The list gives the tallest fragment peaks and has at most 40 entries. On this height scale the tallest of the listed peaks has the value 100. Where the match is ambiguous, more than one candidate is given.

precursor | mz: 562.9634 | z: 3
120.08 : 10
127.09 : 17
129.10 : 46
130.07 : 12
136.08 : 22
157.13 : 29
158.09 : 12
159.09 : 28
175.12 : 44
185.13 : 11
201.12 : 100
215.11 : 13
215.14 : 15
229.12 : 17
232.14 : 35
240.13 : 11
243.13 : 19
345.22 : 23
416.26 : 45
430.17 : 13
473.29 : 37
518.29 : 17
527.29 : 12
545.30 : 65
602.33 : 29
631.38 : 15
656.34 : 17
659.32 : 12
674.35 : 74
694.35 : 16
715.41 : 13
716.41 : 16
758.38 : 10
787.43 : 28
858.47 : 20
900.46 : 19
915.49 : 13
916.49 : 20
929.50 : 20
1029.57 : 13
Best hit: TKNEWVAALEEAIGR, 98%
Formula: C74H119N21O24
Calculated monoisotopic mass: 1685.8737 Da
Mass error: -3.1 ppm
Bonds covered: 10 of 14
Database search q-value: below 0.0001
Neutral mass: 1685.868 Da
Ion assignments:
m/z 175.12: y1
m/z 232.14: y2
m/z 345.22: y3
m/z 416.26: y4
m/z 545.30: y5
m/z 674.35: y6
m/z 787.43: y7
m/z 858.47: y8
m/z 929.50: y9
m/z 659.32: b5
m/z 758.38: b6
m/z 900.46: b8
m/z 158.09: y1-NH3
m/z 215.11: y2-NH3
m/z 527.29: y5-H2O
m/z 656.34: y6-H2O
m/z 157.13: internal-AL-CO
m/z 185.13: internal-AL
m/z 215.14: internal-LE-CO
m/z 243.13: internal-LE
m/z 430.17: internal-NEW
m/z 159.09: imm W

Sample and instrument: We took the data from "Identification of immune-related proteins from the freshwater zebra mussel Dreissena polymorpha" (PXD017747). Species of origin: Dreissena polymorpha. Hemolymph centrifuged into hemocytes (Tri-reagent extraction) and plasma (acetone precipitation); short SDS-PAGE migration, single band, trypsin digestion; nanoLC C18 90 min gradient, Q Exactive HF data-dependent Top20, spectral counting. Digestion protease: trypsin. Spectra were acquired on Q Exactive HF.